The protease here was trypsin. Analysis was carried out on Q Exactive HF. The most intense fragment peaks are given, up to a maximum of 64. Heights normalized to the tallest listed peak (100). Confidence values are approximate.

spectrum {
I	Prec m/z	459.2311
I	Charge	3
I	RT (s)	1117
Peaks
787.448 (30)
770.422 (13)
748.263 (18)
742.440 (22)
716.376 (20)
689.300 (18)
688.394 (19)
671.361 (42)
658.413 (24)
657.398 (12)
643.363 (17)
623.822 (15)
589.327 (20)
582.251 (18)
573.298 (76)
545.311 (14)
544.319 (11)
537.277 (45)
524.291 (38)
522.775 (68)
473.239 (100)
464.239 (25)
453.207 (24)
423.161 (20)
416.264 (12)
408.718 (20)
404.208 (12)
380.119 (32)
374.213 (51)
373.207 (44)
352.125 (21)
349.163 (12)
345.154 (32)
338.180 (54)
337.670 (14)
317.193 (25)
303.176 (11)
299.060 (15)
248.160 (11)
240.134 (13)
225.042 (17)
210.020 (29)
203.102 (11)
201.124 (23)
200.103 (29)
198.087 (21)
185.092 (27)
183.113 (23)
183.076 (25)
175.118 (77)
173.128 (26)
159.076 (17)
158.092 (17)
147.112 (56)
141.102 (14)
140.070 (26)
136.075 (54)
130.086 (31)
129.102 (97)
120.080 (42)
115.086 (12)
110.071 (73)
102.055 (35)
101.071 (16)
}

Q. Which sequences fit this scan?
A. ETTVERDEVAAR
Est. probability: 99%

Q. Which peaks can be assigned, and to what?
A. y8 2+ 473.239; y1 175.118; y10 2+ 573.298; y9 2+ 522.775; a1 102.055; y3 317.193; y8-H2O 2+ 464.239; y7 2+ 408.718; y1-NH3 158.092; y11 2+ 623.822; y5 545.311; y4 416.264; a2 203.102

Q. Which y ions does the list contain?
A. y1, y3, y4, y5, y7, y8, y9, y10 and y11.

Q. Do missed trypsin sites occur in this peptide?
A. Total missed: 1 (after R6).

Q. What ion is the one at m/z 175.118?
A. The identity of the m/z 175.118 peak is y1: the last residue (R), charge 1+.